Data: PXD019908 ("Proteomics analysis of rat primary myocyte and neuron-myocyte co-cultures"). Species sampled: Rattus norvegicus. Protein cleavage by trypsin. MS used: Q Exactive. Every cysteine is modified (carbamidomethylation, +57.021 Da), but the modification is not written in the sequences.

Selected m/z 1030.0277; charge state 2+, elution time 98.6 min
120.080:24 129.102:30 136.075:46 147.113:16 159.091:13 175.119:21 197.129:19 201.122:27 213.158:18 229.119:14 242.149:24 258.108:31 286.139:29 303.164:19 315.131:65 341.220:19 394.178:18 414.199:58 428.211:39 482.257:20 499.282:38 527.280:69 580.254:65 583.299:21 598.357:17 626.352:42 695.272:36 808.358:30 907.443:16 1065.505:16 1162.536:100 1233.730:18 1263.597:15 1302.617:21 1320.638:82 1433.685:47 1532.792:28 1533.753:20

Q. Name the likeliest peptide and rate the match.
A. VGEQIVIGTPGTVLDWCSK (prob. 99%)

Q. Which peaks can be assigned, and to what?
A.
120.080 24 none
129.102 30 a2
136.075 46 none
147.113 16 y1
159.091 13 Imm-W
175.119 21 none
197.129 19 none
201.122 27 TV internal
213.158 18 IV internal
229.119 14 LD internal
242.149 24 QI internal
258.108 31 EQ internal
286.139 29 b3
303.164 19 none
315.131 65 GEQ internal
341.220 19 QIV internal
394.178 18 y3
414.199 58 b4
428.211 39 GEQI internal
482.257 20 none
499.282 38 none
527.280 69 b5
580.254 65 y4
583.299 21 none
598.357 17 a6
626.352 42 b6
695.272 36 y5
808.358 30 y6
907.443 16 y7
1065.505 16 y9
1162.536 100 y10
1233.730 18 none
1263.597 15 y11
1302.617 21 y12-H2O
1320.638 82 y12
1433.685 47 y13
1532.792 28 y14
1533.753 20 none

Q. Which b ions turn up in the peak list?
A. b3, b4, b5 and b6.

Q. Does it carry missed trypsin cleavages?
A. There are none.

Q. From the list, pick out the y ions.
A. y1, y3, y4, y5, y6, y7, y9, y10, y11, y12, y13 and y14.

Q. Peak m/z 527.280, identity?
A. What appears at m/z 527.280 is b5, namely the first 5 residues (VGEQI), charge 1+.